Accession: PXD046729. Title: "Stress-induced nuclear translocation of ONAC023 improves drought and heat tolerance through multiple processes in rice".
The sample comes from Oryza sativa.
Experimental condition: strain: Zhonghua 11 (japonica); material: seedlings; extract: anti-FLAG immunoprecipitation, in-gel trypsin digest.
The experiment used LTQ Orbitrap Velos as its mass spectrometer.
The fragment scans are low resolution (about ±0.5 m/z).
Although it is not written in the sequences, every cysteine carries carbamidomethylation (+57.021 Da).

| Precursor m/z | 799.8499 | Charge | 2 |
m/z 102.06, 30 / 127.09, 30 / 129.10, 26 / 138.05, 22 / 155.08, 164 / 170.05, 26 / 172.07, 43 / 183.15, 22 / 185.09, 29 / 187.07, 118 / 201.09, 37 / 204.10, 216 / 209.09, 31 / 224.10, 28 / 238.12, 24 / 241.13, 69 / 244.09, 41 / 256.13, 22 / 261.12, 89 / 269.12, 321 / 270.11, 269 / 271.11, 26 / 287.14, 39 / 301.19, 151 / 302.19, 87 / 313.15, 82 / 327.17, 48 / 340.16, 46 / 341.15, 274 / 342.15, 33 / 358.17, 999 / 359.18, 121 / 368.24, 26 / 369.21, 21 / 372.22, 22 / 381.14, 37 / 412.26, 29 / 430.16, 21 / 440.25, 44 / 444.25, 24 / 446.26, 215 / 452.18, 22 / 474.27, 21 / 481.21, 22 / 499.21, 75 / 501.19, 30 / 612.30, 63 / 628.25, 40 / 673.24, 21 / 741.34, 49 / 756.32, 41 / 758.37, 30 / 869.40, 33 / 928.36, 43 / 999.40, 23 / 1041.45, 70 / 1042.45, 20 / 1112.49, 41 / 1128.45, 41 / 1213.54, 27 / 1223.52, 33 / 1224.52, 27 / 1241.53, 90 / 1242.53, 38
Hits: none found